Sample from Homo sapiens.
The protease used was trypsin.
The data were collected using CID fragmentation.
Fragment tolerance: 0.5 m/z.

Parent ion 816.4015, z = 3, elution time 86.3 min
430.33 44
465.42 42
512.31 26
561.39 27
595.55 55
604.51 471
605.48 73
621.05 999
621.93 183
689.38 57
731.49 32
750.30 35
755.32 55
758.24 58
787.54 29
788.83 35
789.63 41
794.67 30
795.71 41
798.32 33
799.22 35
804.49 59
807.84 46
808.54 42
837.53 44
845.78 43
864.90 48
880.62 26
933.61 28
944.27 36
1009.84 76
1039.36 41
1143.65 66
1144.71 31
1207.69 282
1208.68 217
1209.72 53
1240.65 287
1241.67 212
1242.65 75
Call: SPWSNK(+229.16)YDPPLEDGAMPSAR
Posterior probability: 90%
PTMs: a TMT 6/10/11-plex tag on K6 | Chemical formula: C105[13C]4H164N27[15N]O34S | Intensity explained: 69% | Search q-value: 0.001 | Organism: Homo sapiens | Observed mass: 2446.183 Da
Fragment assignments:
430.33 44 y4
465.42 42 b6++
512.31 26 unassigned
561.39 27 y5
595.55 55 unassigned
604.51 471 b8++
605.48 73 unassigned
621.05 999 y12++
621.93 183 unassigned
689.38 57 y7
731.49 32 unassigned
750.30 35 unassigned
755.32 55 unassigned
758.24 58 unassigned
787.54 29 unassigned
788.83 35 unassigned
789.63 41 unassigned
794.67 30 unassigned
795.71 41 unassigned
798.32 33 unassigned
799.22 35 unassigned
804.49 59 y8
807.84 46 unassigned
808.54 42 unassigned
837.53 44 unassigned
845.78 43 unassigned
864.90 48 unassigned
880.62 26 unassigned
933.61 28 y9
944.27 36 b15++
1009.84 76 unassigned
1039.36 41 unassigned
1143.65 66 y11
1144.71 31 y11 13C
1207.69 282 b8
1208.68 217 b8 13C
1209.72 53 unassigned
1240.65 287 y12
1241.67 212 y12 13C
1242.65 75 unassigned